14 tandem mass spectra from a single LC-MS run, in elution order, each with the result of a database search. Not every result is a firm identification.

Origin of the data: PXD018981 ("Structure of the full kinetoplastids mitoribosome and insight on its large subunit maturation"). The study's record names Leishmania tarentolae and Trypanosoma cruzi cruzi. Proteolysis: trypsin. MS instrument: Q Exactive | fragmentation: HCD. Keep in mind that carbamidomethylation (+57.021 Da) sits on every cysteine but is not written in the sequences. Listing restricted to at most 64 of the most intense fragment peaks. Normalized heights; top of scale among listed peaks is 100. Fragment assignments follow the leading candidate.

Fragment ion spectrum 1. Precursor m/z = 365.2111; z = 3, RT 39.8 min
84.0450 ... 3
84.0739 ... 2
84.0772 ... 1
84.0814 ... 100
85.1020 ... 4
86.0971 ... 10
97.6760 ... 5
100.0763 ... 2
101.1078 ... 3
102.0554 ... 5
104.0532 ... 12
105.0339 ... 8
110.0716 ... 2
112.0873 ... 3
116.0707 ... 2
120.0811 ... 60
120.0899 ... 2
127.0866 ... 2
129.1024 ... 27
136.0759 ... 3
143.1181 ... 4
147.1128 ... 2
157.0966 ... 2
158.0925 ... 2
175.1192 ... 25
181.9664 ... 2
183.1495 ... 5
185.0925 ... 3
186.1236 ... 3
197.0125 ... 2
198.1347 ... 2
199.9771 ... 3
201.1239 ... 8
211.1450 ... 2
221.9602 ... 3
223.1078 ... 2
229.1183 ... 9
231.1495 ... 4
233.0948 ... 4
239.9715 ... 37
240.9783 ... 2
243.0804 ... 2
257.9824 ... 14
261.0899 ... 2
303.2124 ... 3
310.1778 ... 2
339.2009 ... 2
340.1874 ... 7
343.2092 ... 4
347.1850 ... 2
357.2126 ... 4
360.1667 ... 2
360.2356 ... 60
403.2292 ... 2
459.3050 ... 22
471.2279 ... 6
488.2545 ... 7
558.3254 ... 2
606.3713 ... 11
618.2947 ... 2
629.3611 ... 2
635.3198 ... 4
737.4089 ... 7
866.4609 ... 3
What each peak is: 84.0450 = immonium E-18; 84.0814 = immonium K-17; 101.1078 = a1; 102.0554 = immonium E; 104.0532 = immonium M; 112.0873 = immonium R-17; 120.0811 = immonium F; 129.1024 = int. VG-28; 157.0966 = int. VG; 158.0925 = y1-17; 175.1192 = y1; 186.1236 = int. GK; 201.1239 = int. VE-28; 211.1450 = b2-17; 229.1183 = int. VE; 233.0948 = int. EM-28; 243.0804 = int. EM-18; 261.0899 = int. EM; 303.2124 = y2; 339.2009 = b3-18; 340.1874 = b3-17; 343.2092 = y3-17; 357.2126 = b3; 360.2356 = y3; 459.3050 = y4; 471.2279 = b4-17; 488.2545 = b4; 606.3713 = y5; 618.2947 = b5-17; 635.3198 = b5; 737.4089 = y6; 866.4609 = y7
Proposed peptide: KVEMFVGKR (near certain)

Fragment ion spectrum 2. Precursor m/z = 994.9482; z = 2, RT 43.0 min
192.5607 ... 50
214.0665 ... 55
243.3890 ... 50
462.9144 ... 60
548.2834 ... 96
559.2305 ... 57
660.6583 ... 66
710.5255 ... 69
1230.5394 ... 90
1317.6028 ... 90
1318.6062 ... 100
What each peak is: 548.2834 = y5; 559.2305 = b6; 1230.5394 = y12; 1317.6028 = y13; 1318.6062 = y13 13C
Proposed peptide: GTEEAALSSGNHESASAQSR (toss-up)

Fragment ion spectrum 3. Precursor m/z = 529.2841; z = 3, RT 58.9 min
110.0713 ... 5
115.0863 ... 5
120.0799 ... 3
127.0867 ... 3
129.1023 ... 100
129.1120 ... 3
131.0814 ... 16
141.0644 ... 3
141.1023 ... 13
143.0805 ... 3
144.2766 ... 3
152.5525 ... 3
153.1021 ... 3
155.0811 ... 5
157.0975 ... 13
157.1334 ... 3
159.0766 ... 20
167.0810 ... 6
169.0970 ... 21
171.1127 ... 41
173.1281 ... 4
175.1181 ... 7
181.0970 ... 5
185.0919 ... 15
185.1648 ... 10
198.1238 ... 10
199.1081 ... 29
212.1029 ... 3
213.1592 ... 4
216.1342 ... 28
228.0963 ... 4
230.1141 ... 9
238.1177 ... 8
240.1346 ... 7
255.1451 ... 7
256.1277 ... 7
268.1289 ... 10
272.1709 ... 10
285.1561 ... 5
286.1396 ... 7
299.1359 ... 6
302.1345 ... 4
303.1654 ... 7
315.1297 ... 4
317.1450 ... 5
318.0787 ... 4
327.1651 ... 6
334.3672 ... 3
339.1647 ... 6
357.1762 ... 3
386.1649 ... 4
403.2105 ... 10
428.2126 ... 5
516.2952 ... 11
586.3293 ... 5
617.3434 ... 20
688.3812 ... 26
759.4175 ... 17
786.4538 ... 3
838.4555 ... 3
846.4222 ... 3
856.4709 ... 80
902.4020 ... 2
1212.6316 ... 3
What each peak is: 115.0863 = int. AA-28; 129.1120 = immonium R; 131.0814 = int. SA-28; 141.0644 = int. SA-18; 141.1023 = int. PA-28; 143.0805 = int. AA; 157.0975 = int. PS-28; 159.0766 = int. SA; 167.0810 = int. PS-18; 169.0970 = int. PA; 171.1127 = a2; 175.1181 = y1; 181.0970 = b2-18; 185.0919 = int. PS; 198.1238 = int. SK-18; 199.1081 = b2; 212.1029 = int. SAA-18; 216.1342 = int. SK; 230.1141 = int. SAA; 238.1177 = int. PSA-18; 240.1346 = int. PAA; 255.1451 = y2-17; 256.1277 = int. PSA; 268.1289 = b3-18; 272.1709 = y2; 285.1561 = int. SSK-18; 286.1396 = b3; 303.1654 = int. SSK; 317.1450 = int. SAAS; 327.1651 = int. PSAA; 339.1647 = b4-18; 357.1762 = b4; 403.2105 = y3; 428.2126 = b5; 516.2952 = y4; 617.3434 = y5; 688.3812 = y6; 759.4175 = y7; 838.4555 = y8-18; 856.4709 = y8; 1212.6316 = y12-17
Proposed peptide: TPSAASSKPAATLMPR (near certain)

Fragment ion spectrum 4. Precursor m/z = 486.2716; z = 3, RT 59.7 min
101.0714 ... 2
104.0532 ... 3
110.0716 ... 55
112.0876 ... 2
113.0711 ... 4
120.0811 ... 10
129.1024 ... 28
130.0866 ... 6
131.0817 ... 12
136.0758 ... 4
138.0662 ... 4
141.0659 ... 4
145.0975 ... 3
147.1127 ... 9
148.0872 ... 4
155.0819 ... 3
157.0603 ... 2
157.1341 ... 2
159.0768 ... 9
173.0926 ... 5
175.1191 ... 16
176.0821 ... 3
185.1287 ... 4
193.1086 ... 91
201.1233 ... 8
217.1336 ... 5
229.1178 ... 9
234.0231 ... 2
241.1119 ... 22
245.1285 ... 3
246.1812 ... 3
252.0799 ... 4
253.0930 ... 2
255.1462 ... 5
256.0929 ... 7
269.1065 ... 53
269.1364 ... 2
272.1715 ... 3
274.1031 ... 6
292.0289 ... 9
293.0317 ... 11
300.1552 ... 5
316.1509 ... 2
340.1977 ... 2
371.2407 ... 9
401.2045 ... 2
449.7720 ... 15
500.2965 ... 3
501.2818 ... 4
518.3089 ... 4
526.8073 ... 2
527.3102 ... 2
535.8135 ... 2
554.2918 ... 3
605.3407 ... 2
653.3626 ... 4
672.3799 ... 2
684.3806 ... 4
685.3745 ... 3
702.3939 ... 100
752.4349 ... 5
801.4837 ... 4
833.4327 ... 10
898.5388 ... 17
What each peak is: 129.1024 = y1-18; 130.0866 = y1-17; 131.0817 = a2; 141.0659 = b2-18; 147.1127 = y1; 159.0768 = b2; 246.1812 = y2; 256.0929 = b3-18; 274.1031 = b3; 449.7720 = y9^2+; 500.2965 = y10^2+; 526.8073 = y11-18^2+; 527.3102 = y11-18^2+ 13C; 535.8135 = y11^2+; 684.3806 = y14-18^2+; 801.4837 = y8; 898.5388 = y9
Proposed peptide: ASDLATPGGKVDVVK (near certain)
Likely interfering peptide: HMPSPFVR (2+), giving 175.1191 = y1; 269.1065 = b2; 518.3089 = y4; 605.3407 = y5; 702.3939 = y6; 833.4327 = y7

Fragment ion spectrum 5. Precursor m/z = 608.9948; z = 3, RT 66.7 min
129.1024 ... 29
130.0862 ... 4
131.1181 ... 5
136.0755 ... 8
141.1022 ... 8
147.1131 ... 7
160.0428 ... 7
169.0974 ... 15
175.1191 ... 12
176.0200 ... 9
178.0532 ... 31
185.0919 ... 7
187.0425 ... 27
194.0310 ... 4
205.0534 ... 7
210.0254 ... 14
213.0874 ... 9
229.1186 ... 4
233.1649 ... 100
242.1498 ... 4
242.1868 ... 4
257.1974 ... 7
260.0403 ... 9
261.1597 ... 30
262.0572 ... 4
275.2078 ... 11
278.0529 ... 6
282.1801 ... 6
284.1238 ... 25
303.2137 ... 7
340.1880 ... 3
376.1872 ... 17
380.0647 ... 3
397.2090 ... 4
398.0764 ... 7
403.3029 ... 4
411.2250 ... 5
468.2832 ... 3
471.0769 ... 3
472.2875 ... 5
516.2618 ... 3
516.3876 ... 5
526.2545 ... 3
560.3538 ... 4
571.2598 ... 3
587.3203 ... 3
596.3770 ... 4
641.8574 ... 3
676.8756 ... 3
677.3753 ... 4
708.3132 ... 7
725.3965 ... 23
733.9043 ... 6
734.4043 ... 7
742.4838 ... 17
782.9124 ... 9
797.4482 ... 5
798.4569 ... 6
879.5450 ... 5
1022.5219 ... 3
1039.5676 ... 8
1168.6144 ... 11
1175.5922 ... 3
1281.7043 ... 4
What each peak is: 129.1024 = y1-18; 130.0862 = y1-17; 141.1022 = int. PA-28; 147.1131 = y1; 169.0974 = int. PA; 185.0919 = int. DP-28; 213.0874 = int. DP; 229.1186 = int. LD; 233.1649 = a2; 242.1868 = int. LK; 257.1974 = y2-18; 261.1597 = b2; 275.2078 = y2; 282.1801 = int. PAI; 284.1238 = int. DPA; 340.1880 = int. PEL; 376.1872 = b3; 397.2090 = int. LDPA; 403.3029 = y3; 411.2250 = int. PAIE; 468.2832 = int. PELK; 516.3876 = y4; 596.3770 = int. PELKK; 676.8756 = y11^2+; 677.3753 = y11^2+ 13C; 708.3132 = int. PAIECH; 725.3965 = y12^2+; 742.4838 = y6; 782.9124 = y13^2+; 879.5450 = y7; 1039.5676 = y8; 1168.6144 = y9; 1281.7043 = y10
Proposed peptide: FLDPAIECHPELKKK (near certain)

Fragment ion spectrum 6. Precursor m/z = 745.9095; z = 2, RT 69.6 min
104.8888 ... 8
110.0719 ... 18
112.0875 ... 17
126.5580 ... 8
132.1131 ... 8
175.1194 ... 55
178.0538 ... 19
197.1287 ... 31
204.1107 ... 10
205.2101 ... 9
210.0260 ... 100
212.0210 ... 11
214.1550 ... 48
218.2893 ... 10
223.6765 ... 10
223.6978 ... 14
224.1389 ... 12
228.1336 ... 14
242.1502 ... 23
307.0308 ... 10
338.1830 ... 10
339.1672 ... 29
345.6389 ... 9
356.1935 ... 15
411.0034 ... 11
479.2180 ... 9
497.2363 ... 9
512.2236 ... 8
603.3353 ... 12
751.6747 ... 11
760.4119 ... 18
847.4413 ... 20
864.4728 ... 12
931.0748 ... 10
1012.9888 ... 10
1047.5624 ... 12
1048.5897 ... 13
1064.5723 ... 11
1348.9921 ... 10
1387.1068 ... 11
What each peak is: 112.0875 = immonium R-17; 175.1194 = y1; 214.1550 = a2; 224.1389 = b2-18; 242.1502 = b2; 338.1830 = b3-18; 339.1672 = b3-17; 356.1935 = b3; 497.2363 = b5-17; 760.4119 = y6-17; 847.4413 = y7-17; 864.4728 = y7; 1047.5624 = y9-17
Proposed peptide: QLNASLSPSVYRR (very likely)

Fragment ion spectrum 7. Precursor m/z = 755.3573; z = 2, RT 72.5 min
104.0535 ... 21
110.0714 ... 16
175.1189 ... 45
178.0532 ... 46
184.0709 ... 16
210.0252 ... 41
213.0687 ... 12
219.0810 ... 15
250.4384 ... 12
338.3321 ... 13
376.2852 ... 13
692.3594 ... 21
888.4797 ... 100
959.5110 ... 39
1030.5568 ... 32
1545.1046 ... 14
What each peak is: 104.0535 = immonium M; 175.1189 = y1; 184.0709 = b3-18; 219.0810 = int. M[Oxidation]A; 692.3594 = y6; 888.4797 = y8; 959.5110 = y9; 1030.5568 = y10
Proposed peptide: GSGMM[Oxidation]AAPVTTSLDR (likely); else GSGM[Oxidation]MAAPVTTSLDR (long shot)
The doubt is over which residue is modified.

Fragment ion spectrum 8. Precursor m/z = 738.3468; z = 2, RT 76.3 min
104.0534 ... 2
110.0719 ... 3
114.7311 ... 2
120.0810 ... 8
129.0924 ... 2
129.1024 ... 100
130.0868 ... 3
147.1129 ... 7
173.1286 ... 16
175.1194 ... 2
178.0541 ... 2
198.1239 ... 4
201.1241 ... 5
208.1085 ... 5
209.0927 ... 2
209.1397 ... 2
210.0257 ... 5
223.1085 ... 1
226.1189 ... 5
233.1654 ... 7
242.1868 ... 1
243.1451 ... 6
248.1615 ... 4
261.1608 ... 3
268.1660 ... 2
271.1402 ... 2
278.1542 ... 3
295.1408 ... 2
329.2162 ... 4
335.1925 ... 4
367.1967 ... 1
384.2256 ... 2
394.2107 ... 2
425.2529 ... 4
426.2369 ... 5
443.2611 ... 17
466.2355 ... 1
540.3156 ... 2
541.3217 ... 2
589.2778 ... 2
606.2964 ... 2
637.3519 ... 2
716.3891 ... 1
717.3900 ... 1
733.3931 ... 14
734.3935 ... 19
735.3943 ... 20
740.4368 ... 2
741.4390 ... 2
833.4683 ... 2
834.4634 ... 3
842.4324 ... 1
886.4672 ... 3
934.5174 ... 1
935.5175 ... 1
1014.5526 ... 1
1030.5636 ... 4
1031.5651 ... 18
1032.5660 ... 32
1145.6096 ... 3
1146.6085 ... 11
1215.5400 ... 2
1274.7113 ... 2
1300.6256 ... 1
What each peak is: 104.0534 = immonium M; 110.0719 = immonium H; 120.0810 = immonium F; 129.1024 = y1-18; 130.0868 = y1-17; 147.1129 = y1; 233.1654 = a2; 261.1608 = b2; 278.1542 = y2; 589.2778 = y5-17; 606.2964 = y5; 842.4324 = y7; 1215.5400 = y10
Proposed peptide: IFDEEHVQAEMK (very likely)
Likely interfering peptide: SIKNPTVPGLMSTK (2+), giving 201.1241 = b2; 248.1615 = y2; 335.1925 = y3; 443.2611 = b4; 466.2355 = y4; 540.3156 = b5; 733.3931 = y7; 740.4368 = b7; 1030.5636 = y10

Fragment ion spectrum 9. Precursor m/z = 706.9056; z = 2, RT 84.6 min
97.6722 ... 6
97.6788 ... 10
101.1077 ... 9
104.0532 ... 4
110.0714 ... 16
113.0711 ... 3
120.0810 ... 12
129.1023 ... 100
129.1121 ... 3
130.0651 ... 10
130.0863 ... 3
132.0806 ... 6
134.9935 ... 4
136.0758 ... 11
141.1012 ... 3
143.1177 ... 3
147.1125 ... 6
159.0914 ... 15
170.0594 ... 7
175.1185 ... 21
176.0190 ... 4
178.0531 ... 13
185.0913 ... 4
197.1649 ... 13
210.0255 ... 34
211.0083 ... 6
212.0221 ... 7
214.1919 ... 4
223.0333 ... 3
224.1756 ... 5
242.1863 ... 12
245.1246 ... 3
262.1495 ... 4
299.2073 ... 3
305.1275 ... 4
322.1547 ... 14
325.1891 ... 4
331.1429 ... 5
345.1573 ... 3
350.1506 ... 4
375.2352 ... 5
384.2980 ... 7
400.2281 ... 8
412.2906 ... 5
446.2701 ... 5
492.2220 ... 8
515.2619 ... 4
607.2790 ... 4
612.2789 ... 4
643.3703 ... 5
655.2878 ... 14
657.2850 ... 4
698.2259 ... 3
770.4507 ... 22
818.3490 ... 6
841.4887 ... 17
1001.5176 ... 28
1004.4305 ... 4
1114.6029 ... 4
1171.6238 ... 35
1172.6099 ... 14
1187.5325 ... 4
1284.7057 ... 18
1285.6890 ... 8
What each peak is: 101.1077 = a1; 129.1121 = immonium R; 175.1185 = y1; 214.1919 = a2; 224.1756 = b2-18; 242.1863 = b2; 245.1246 = y2-17; 262.1495 = y2; 299.2073 = b3; 325.1891 = int. PQV; 331.1429 = int. GLC; 345.1573 = int. LCA; 375.2352 = y3; 384.2980 = a4; 412.2906 = b4; 446.2701 = y4; 770.4507 = y7; 841.4887 = y8; 1001.5176 = y9; 1114.6029 = y10; 1171.6238 = y11; 1284.7057 = y12
Proposed peptide: KLGLCAPQVALSR (near certain)

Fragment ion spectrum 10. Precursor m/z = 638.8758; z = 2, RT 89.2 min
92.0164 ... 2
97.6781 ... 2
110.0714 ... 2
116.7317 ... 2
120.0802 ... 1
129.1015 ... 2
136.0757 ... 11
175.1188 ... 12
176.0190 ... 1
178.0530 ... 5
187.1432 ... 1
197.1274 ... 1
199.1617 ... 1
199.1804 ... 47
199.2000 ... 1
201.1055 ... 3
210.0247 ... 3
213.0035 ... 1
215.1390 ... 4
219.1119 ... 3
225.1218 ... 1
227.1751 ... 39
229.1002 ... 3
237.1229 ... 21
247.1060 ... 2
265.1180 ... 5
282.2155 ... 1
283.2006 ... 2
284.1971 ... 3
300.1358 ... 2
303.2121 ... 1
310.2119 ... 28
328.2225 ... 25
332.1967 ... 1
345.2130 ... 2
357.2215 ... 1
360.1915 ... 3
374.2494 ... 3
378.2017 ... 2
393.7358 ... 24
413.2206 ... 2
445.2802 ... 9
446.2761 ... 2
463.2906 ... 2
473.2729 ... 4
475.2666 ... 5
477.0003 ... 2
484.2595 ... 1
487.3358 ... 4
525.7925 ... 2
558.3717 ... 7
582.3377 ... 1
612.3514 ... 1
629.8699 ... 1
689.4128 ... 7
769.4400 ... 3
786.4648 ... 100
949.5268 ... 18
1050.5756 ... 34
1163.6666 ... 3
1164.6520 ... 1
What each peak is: 136.0757 = immonium Y; 175.1188 = y1; 187.1432 = int. LT-28; 197.1274 = int. LT-18; 199.1804 = a2; 201.1055 = int. PM-28; 215.1390 = int. LT; 227.1751 = b2; 229.1002 = int. PM; 237.1229 = int. TY-28; 247.1060 = int. TY-18; 265.1180 = int. TY; 300.1358 = int. PMA; 303.2121 = y2; 310.2119 = b3-18; 328.2225 = b3; 345.2130 = y6^2+; 357.2215 = y3-17; 360.1915 = int. LTY-18; 374.2494 = y3; 378.2017 = int. LTY; 393.7358 = y7^2+; 413.2206 = int. PMAL; 473.2729 = b4-18; 475.2666 = y8^2+; 484.2595 = int. PMALA; 487.3358 = y4; 525.7925 = y9^2+; 558.3717 = y5; 582.3377 = y10^2+; 612.3514 = int. PMALAK; 629.8699 = p-18^2+; 689.4128 = y6; 769.4400 = y7-17; 786.4648 = y7; 949.5268 = y8; 1050.5756 = y9; 1163.6666 = y10
Proposed peptide: LLTYPMALAKR (near certain)

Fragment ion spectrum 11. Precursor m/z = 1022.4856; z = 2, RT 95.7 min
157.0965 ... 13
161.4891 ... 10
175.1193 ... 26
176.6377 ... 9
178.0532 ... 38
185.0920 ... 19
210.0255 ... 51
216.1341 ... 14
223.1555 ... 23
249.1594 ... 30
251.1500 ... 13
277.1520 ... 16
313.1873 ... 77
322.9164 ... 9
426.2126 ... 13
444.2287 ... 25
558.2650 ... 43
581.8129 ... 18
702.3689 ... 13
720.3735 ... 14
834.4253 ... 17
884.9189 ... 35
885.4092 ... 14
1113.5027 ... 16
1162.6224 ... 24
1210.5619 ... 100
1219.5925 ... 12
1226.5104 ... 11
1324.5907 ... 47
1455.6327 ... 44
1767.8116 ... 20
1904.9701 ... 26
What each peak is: 157.0965 = int. PS-28; 175.1193 = y1; 185.0920 = int. PS; 216.1341 = int. SK; 249.1594 = a2; 277.1520 = b2; 313.1873 = int. PSK; 444.2287 = int. PSKM; 702.3689 = b6-18; 720.3735 = b6; 834.4253 = b7; 1113.5027 = y10; 1210.5619 = y11; 1219.5925 = b11; 1324.5907 = y12; 1455.6327 = y13; 1767.8116 = y16
Proposed peptide: LYPSKMNPSSNEMGSVFR (very likely)

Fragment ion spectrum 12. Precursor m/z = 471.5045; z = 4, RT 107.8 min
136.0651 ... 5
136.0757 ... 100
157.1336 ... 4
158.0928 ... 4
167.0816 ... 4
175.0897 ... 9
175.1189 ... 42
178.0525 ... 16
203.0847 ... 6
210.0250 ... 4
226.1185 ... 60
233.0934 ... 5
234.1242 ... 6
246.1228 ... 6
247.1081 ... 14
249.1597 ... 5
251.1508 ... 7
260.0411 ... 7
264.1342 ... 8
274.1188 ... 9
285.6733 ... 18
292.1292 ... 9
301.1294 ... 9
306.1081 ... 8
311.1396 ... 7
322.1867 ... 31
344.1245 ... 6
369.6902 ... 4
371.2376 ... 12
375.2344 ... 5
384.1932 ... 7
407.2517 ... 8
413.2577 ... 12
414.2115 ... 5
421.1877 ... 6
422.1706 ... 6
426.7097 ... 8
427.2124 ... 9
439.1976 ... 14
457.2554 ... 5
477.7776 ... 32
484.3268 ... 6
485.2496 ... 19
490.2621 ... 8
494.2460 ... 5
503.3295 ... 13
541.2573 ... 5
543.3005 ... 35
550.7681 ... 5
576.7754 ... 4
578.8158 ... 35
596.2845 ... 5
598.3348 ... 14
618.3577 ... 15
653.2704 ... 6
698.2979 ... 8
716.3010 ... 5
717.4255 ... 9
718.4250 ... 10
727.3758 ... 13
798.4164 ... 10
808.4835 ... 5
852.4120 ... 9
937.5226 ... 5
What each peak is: 136.0757 = immonium Y; 157.1336 = a2; 158.0928 = y1-17; 175.0897 = int. AM-28; 175.1189 = y1; 203.0847 = int. AM; 234.1242 = b4-18^2+; 251.1508 = int. LH; 301.1294 = int. HY; 322.1867 = b3; 371.2376 = y3; 413.2577 = y7^2+; 414.2115 = int. LHY; 457.2554 = a4; 477.7776 = y8^2+; 484.3268 = y4; 485.2496 = b4; 543.3005 = y9^2+; 578.8158 = y10^2+; 598.3348 = b5; 727.3758 = b6; 798.4164 = b7; 808.4835 = y7-17; 937.5226 = y8-17
Proposed peptide: ALHYLEAMENARIPVR (near certain)

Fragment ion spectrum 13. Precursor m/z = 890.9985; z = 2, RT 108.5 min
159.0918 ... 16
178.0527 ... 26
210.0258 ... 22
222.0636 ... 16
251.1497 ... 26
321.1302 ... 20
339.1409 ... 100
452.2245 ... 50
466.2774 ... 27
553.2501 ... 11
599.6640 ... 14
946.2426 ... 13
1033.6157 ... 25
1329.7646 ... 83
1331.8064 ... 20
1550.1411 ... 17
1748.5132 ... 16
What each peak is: 251.1497 = int. HL; 321.1302 = b3-18; 339.1409 = b3; 452.2245 = b4; 466.2774 = y4; 1033.6157 = y9; 1329.7646 = y12
Proposed peptide: NSHLPAQPLPFLPPPR (very likely)

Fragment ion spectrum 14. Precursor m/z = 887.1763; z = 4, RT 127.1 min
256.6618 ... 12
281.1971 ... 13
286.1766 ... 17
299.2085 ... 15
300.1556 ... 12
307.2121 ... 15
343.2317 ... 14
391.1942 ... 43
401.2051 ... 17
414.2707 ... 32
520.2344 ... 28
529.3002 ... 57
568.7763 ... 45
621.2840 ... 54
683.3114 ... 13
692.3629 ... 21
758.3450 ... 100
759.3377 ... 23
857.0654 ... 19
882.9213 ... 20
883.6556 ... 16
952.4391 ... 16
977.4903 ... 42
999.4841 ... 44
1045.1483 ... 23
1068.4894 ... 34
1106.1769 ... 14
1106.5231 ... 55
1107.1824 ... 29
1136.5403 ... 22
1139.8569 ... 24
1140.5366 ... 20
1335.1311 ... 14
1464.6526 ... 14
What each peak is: 286.1766 = int. TLA; 300.1556 = int. LAD; 343.2317 = b3; 391.1942 = y3; 401.2051 = int. TLAD; 414.2707 = b4; 520.2344 = y4; 529.3002 = b5; 568.7763 = y9^2+; 621.2840 = y5; 683.3114 = y11^2+; 692.3629 = b6; 758.3450 = y6; 857.0654 = y21^3+; 882.9213 = p-17^4+; 977.4903 = b9; 999.4841 = y8; 1068.4894 = y27^3+; 1106.1769 = y28^3+; 1106.5231 = b10; 1136.5403 = y9; 1139.8569 = y29^3+
Proposed peptide: KTLADYGIDEFTRIDAIEENDHLQHTESER (near certain)